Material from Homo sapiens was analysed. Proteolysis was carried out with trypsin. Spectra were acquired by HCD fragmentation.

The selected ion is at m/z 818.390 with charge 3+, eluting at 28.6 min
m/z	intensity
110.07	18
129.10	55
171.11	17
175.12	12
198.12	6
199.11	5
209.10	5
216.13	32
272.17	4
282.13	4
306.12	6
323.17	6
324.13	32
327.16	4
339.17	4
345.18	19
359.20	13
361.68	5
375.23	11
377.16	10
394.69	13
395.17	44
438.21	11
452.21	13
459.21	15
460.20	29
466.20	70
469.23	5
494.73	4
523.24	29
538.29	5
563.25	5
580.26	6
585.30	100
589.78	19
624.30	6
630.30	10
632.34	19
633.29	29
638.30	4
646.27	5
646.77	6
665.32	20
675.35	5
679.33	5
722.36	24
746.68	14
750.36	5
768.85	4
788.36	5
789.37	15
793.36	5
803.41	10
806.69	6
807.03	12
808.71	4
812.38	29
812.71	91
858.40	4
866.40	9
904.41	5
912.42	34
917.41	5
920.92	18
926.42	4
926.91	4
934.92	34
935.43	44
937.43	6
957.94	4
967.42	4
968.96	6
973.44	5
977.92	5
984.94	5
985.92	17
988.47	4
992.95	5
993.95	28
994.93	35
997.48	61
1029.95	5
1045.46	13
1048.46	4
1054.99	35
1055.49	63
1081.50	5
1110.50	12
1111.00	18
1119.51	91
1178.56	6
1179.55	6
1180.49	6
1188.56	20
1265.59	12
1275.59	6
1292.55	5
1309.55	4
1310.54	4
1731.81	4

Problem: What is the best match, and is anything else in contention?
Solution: SKEDGLWTRN[+0.9840]SPGSSQHPESPR - highly likely, 90%

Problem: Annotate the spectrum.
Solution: 110.07 (imm H); 171.11 (GL internal); 175.12 (y1); 198.12 (b2-18); 199.11 (b2-17); 216.13 (b2); 272.17 (y2); 327.16 (b3-18); 345.18 (b3); 359.20 (y3); 361.68 (y6(2+)); 460.20 (b4); 469.23 (y8(2+)); 585.30 (y5); 589.78 (y11(2+)); 624.30 (y12-18(2+)); 630.30 (b6); 633.29 (y12(2+)); 638.30 (b11(2+)); 722.36 (y6); 746.68 (y20(3+)); 768.85 (y14(2+)); 789.37 (y21(3+)); 793.36 (b15-18(2+)); 812.38 (p-18(3+)); 812.71 (p-17(3+)); 866.40 (b16(2+)); 912.42 (y16(2+)); 926.42 (b17-17(2+)); 934.92 (b17(2+)); 935.43 (b17(2+) iso1); 968.96 (y17(2+)); 988.47 (y18-18(2+)); 997.48 (y18(2+)); 1054.99 (y19(2+)); 1055.49 (y19(2+) iso1); 1081.50 (y10); 1110.50 (y20-18(2+)); 1111.00 (y20-17(2+)); 1119.51 (y20(2+)); 1178.56 (y11); 1188.56 (b10); 1265.59 (y12); 1275.59 (b11)